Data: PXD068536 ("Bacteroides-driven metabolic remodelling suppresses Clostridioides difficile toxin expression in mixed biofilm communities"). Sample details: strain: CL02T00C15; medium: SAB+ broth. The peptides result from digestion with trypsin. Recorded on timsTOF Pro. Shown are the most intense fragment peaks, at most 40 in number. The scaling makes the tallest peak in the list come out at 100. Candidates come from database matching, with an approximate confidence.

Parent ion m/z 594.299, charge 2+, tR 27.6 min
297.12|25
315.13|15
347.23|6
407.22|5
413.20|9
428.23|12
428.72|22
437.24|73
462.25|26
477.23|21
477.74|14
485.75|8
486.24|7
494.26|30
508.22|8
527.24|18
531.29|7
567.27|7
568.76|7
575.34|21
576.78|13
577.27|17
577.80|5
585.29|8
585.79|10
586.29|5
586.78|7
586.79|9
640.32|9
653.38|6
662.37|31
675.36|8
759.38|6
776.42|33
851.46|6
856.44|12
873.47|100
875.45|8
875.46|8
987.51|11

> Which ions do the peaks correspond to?
347.23 is y3; 462.25 is y4; 575.34 is y5; 662.37 is y6; 776.42 is y7; 873.47 is y8; 437.24 is y8++; 987.51 is y9; 494.26 is y9++; 315.13 is b3; 759.38 is y7-NH3; 856.44 is y8-NH3; 428.23 is y8-H2O++; 428.72 is y8-NH3++; 485.75 is y9-NH3++; 297.12 is b3-H2O; 508.22 is b5-H2O; 585.29 is precursor-H2O++; 585.79 is precursor-NH3++; 527.24 is internal-PNSID

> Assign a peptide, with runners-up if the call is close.
EANPNSIDLSK
Posterior probability: 0.99

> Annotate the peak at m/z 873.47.
Ion: y8. m/z: 873.47. Corresponds to the last 8 residues (PNSIDLSK), charge 1+.